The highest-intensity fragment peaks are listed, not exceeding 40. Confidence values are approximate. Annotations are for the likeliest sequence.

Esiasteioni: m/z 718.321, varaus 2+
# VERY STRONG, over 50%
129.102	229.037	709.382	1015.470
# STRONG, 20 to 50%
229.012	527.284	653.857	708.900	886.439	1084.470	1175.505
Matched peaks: 527.28 = b(5)+ | 886.44 = b(8)+ +TEE | 1015.47 = b(9)+ +E | 1175.51 = b(10)+ +C[Carbamidomethyl]
Sequence: KGQNVTEEEC[Carbamidomethyl]LE, 90%
Molecular formula: C57H94N16O25S
Monoisotopic mass: 1434.6297 Da
Share of listed intensity explained: 33%
Bond coverage: 4 of 11
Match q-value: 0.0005
Protein: Glycolipid transfer protein (GLTP, Q9NZD2)
Residues: 167-178

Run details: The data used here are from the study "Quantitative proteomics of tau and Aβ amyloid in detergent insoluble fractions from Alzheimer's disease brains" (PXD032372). The sample was taken from Homo sapiens. Experimental condition: material: frontal cortex; clinical group: Alzheimer's disease. Proteolysis was carried out with Lys-N. How were the spectra acquired? On Orbitrap Eclipse, using HCD.